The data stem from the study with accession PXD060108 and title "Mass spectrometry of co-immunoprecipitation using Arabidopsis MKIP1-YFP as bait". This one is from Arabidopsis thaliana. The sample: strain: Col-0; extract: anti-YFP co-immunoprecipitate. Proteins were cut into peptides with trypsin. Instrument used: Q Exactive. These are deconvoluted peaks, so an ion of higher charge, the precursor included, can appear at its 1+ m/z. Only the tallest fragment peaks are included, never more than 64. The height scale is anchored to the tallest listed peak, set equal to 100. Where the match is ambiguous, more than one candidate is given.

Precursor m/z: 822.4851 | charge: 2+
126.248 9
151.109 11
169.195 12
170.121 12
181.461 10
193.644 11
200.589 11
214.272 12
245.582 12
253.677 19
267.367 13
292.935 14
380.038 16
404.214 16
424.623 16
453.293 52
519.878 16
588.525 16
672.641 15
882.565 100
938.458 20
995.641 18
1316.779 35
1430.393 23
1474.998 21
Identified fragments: 882.565 is y8+; 995.641 is y9+; 1316.779 is y12+
Ranking:
- DIVSSFLPEVILALK (tentative, 60%)
Neutral mass: 1642.956 Da